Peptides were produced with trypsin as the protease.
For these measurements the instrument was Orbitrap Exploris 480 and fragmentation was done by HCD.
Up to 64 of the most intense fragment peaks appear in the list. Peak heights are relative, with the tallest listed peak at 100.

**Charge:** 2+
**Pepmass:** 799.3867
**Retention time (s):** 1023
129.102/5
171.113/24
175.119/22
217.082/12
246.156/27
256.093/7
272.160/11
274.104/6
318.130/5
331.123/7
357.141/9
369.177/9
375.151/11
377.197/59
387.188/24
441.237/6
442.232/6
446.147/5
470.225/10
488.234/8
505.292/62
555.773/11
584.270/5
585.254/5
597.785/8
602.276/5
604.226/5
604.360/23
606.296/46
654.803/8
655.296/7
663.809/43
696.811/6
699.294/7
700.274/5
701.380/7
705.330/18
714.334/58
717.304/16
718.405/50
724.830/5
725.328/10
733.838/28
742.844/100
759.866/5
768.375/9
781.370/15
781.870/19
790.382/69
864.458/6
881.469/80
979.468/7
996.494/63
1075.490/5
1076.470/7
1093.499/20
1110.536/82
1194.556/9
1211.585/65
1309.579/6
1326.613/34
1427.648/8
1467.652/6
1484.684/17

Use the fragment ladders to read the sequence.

The uncharged mass of the precursor at m/z 799.3867 (2+) is 1596.759 Da.

y series | from C-terminus | start H2O + H+ (19.018):
y1 175.119: +156.101 = R
y2 246.156: +71.037 = A
y3 377.197: +131.041 = M
y4 505.292: +128.095 = K
y5 604.360: +99.068 = V
y6 718.405: +114.045 = N
y7 881.469: +163.064 = Y
y8 996.494: +115.025 = D
y9 1110.536: +114.042 = N
y10 1211.585: +101.049 = T
y11 1326.613: +115.028 = D
y12 1427.648: +101.035 = T
y13 1484.684: +57.036 = G
MH+ exceeds the last y ion by 113.08, corresponding to L/I

Reading the b ions from the N-terminus, with a proton (1.007) as the start:
b2 171.113: +170.106 = a gap that fits A + V, or G + L/I (order open)
b3 272.160: +101.047 = T
b4 387.188: +115.028 = D
b5 488.234: +101.046 = T
b6 602.276: +114.042 = N
b7 717.304: +115.028 = D

Matched to IGTDTNDYNVKMAR, 1596.757 Da calc. These steps cannot tell L from I.

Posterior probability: 0.99
Fragment ions:
175.119	y_1
246.156	y_2
377.197	y_3
505.292	y_4
604.360	y_5
718.405	y_6
881.469	y_7
441.237	y_7++
996.494	y_8
1110.536	y_9
555.773	y_9++
1211.585	y_10
606.296	y_10++
1326.613	y_11
663.809	y_11++
1427.648	y_12
714.334	y_12++
1484.684	y_13
742.844	y_13++
171.113	b_2
272.160	b_3
387.188	b_4
488.234	b_5
602.276	b_6
717.304	b_7
701.380	y_6-NH3
979.468	y_8-NH3
1194.556	y_10-NH3
597.785	y_10-NH3++
1309.579	y_11-NH3
654.803	y_11-H2O++
655.296	y_11-NH3++
705.330	y_12-H2O++
1467.652	y_13-NH3
733.838	y_13-H2O++
369.177	b_4-H2O
470.225	b_5-H2O
584.270	b_6-H2O
585.254	b_6-NH3
699.294	b_7-H2O
700.274	b_7-NH3
790.382	prec-H2O++
217.082	int TD
256.093	int GTD-H2O
274.104	int GTD
318.130	int TDT
331.123	int DTN
375.151	int GTDT